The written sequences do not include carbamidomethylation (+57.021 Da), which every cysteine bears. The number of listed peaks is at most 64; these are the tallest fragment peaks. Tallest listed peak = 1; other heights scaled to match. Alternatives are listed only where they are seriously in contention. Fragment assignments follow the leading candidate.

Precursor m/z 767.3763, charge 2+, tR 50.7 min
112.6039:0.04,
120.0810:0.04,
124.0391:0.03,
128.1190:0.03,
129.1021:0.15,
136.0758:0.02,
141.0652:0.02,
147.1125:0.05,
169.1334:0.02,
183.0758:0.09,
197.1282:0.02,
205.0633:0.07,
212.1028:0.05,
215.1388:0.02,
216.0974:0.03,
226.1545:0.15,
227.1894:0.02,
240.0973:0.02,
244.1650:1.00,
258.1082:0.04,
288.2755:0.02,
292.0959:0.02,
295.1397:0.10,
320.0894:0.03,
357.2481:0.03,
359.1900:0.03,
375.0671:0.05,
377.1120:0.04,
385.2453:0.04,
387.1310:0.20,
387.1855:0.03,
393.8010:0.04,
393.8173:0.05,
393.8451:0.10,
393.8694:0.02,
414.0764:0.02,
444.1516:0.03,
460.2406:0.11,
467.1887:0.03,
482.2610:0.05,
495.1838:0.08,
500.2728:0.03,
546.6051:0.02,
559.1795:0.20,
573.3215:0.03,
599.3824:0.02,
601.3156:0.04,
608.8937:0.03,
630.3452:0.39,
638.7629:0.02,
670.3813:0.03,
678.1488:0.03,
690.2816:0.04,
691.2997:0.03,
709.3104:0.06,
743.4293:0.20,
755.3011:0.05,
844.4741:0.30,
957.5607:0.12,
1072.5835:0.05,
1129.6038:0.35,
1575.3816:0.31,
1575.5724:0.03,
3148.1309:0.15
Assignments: y1 at 147.1125, y2 at 244.1650, y3 at 359.1900, y4 at 460.2406, y5 at 573.3215, y6 at 630.3452, y7 at 743.4293, y8 at 844.4741, y9 at 957.5607, y10 at 1072.5835, y11 at 1129.6038, b3 at 258.1082, b7 at 690.2816, y1-H2O at 129.1021, y2-H2O at 226.1545, b2-H2O at 183.0758, b3-H2O at 240.0973, b4-H2O at 387.1310, b5-H2O at 444.1516, b6-H2O at 559.1795, int(LT-H2O) at 197.1282, int(GM[+15.9949]) at 205.0633, int(LT) at 215.1388, int(M[+15.9949]GD) at 320.0894, int(GM[+15.9949]GD) at 377.1120, int(LTLG) at 385.2453, int(GDLT) at 387.1855
Potential peptides:
#1 EAGM[+15.9949]GDLTLGITDPK | firm, 99%
Modified residues: oxidation on M4
Mass error: -0.8 ppm
Explained intensity: 68%
Bond coverage: 12 of 14

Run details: The sample analysed here came from Schistosoma mansoni. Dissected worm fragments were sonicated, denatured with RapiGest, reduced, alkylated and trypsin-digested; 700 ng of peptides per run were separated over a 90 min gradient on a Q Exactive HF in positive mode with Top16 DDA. Experimental condition: material: esophageal fragment of adult worm; time: adult, 45 days after mouse infection. Digestion protease: trypsin. Run on Q Exactive HF.